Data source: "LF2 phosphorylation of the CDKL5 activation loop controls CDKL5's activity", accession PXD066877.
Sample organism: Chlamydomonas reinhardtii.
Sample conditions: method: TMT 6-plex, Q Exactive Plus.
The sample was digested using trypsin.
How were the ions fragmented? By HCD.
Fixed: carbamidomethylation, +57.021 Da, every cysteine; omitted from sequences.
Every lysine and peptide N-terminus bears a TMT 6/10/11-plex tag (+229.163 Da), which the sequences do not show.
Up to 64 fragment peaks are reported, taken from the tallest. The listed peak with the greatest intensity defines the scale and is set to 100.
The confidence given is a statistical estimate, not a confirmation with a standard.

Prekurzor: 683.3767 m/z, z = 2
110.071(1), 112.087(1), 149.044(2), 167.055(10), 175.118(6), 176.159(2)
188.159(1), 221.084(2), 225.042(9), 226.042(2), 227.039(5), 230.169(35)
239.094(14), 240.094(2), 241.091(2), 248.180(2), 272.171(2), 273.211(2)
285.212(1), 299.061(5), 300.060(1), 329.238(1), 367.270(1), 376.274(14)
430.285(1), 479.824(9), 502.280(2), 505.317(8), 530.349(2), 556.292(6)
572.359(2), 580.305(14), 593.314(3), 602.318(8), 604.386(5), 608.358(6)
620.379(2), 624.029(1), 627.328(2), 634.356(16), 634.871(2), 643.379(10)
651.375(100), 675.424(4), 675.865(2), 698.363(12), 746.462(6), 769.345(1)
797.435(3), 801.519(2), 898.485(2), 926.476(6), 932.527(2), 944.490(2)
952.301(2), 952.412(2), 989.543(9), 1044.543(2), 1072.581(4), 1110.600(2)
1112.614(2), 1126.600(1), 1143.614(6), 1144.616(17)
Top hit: M[Oxidation]GGEAAVEK (confidence 0.90)
PTMs: oxidation on M1 | Elemental formula: C52[13C]8H102N12[15N]2O19S | Theoretical neutral mass: 1364.7375 Da | Matched intensity: 51% | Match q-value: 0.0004 | Source protein: Putative truncated hemoglobin (THB1, A8JAR4) | Protein positions: 15-23 | Residues the ladder does not order: G3-E4
Peak assignments:
m/z 230.169: cleaved tag
m/z 376.274: y1
m/z 505.317: y2
m/z 556.292: b4-CH4SO
m/z 604.386: y3
m/z 627.328: b5-CH4SO
m/z 651.375: precursor-CH4SO++
m/z 675.424: y4
m/z 698.363: b6-CH4SO
m/z 746.462: y5
m/z 797.435: b7-CH4SO
m/z 926.476: b8-CH4SO
m/z 932.527: y7
m/z 989.543: y8